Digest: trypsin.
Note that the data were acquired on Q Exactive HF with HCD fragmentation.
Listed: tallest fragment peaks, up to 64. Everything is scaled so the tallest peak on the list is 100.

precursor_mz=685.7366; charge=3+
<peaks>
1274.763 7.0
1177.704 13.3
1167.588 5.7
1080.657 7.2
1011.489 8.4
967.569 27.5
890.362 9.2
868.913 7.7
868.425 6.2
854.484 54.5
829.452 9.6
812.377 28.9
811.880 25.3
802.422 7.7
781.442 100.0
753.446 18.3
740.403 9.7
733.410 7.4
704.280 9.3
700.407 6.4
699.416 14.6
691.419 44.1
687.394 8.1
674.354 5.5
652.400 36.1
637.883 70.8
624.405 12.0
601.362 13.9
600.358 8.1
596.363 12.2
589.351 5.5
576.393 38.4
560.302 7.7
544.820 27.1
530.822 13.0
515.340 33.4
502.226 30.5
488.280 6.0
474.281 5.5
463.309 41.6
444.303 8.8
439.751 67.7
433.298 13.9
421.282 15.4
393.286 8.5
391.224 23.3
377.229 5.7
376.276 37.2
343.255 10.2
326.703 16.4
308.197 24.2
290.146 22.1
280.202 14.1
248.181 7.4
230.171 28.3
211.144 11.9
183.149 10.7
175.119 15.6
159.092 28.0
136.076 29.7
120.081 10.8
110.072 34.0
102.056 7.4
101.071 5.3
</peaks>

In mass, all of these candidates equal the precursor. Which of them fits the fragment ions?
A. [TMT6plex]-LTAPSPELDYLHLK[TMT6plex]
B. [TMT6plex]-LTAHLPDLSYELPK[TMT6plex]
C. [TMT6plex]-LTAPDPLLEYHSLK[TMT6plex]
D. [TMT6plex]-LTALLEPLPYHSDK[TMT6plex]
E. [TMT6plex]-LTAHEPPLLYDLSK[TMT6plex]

Choice E ([TMT6plex]-LTAHEPPLLYDLSK[TMT6plex]).

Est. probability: 0.99
Interpreted peaks: 102.056 = Imm-E; 110.072 = Imm-H; 136.076 = Imm-Y; 183.149 = internal PL-CO; 211.144 = internal PL; 230.171 = intact tag; 308.197 = internal PPL; 326.703 = b(4)++; 343.255 = b(1); 376.276 = y(1); 391.224 = b(5)++; 421.282 = internal PPLL; 439.751 = b(6)++; 444.303 = b(2); 463.309 = y(2); 488.280 = b(7)++; 515.340 = b(3); 544.820 = b(8)++; 576.393 = y(3); 589.351 = y(8)++; 601.362 = b(9)++; 624.405 = a(4); 637.883 = y(9)++; 652.400 = b(4); 691.419 = y(4); 740.403 = b(11)++; 753.446 = a(5); 781.442 = b(5); 854.484 = y(5); 967.569 = y(6); 1080.657 = y(7); 1177.704 = y(8); 1274.763 = y(9)